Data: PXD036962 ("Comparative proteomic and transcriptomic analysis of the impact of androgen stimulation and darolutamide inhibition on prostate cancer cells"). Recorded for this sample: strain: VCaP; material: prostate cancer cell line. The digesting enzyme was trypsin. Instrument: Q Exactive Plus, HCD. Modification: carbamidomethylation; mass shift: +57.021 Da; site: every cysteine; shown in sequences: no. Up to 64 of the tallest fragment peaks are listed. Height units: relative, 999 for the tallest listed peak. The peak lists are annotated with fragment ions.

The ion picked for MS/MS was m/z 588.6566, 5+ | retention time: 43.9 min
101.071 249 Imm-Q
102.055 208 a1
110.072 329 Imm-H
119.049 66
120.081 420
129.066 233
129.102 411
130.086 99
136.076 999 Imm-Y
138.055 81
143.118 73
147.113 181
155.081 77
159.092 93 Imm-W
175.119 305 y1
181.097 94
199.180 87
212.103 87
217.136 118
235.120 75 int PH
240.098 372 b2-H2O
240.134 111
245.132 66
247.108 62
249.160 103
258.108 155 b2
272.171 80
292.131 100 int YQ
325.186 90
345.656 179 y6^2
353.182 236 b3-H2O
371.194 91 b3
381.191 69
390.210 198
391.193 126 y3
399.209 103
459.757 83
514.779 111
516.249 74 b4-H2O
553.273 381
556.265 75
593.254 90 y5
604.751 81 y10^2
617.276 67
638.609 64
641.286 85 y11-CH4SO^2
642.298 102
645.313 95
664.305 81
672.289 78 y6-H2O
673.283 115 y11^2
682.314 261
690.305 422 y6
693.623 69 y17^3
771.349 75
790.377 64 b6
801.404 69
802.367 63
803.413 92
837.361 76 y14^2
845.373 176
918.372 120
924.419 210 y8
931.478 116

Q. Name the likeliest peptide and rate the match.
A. EQLYQQAM[+15.9949]EEAAWHHM[+15.9949]PHPSDSER 0.99

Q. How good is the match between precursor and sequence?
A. Theoretical m/z 588.6553; mass error +2.3 ppm.

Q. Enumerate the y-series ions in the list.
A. y1, y3, y5, y6, y8, y10, y11, y14 and y17.

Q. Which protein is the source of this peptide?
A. CCR4-NOT transcription complex subunit 3 (CNOT3, O75175), residues 610 to 633.